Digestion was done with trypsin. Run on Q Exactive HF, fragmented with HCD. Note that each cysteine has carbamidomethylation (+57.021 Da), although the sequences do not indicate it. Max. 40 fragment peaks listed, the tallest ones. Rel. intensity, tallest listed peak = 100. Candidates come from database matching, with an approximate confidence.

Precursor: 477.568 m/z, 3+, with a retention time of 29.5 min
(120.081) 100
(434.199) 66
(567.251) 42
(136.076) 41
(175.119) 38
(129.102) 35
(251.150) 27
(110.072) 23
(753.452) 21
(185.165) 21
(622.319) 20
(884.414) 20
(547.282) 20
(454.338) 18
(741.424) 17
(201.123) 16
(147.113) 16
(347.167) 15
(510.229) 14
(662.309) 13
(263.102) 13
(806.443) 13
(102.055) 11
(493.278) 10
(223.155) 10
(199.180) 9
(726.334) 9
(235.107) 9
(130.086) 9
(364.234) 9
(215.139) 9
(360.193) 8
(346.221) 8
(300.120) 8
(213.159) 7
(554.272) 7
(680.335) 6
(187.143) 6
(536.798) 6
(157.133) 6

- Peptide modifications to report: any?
  No, none.

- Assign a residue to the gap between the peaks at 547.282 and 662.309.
  The difference is 115.027, which corresponds to aspartate (D), residue mass 115.027.

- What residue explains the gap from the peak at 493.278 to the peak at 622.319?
  The gap is 129.041, which matches glutamate (E), residue mass 129.043.

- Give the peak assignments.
  175.12 -> y1 +R, 434.20 -> y4 +GSD, 547.28 -> y5 +I, 662.31 -> y6 +D, 251.15 -> b2 +HL, 364.23 -> b3 +I, 493.28 -> b4 +E, 622.32 -> b5 +E, 884.41 -> b7 +FD, 346.22 -> b3-H2O, 223.16 -> a2, 235.11 -> internal FD-CO, 263.10 -> internal FD, 102.06 -> immonium E, 110.07 -> immonium H, 120.08 -> immonium F

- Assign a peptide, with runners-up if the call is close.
  #1 HLIEEFDIGSDR [0.99]

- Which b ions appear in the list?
  b2, b3, b4, b5 and b7.